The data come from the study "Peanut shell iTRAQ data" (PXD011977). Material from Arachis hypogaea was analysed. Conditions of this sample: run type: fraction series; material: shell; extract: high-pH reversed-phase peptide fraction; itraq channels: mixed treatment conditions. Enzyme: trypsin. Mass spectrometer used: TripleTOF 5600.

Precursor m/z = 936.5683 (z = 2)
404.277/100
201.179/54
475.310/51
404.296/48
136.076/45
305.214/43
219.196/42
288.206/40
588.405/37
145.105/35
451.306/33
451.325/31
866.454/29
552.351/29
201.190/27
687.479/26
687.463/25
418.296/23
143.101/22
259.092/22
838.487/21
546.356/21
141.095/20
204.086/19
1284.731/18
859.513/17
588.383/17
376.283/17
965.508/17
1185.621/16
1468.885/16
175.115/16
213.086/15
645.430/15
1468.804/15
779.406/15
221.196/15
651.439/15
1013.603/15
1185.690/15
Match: [+304.2054]-VALVGDAAGYVTK[+304.2054] (0.99)
Formula: C71[13C]14H142N20[15N]2O24 | Bonds covered: 8 of 12 | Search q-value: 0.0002 | Neutral mass: 1871.122 Da | Residues the ladder does not order: G5-D6, A7-Y10
Peaks accounted for: 136.076 imm. Y | 376.283 a_1 | 404.277 b_1 | 451.325 y_1 | 475.310 b_2 | 552.351 y_2 | 588.405 b_3 | 651.439 y_3 | 687.463 b_4 | 859.513 b_6 | 1013.603 y_7 | 1185.621 y_9 | 1284.731 y_10 | 1468.804 y_12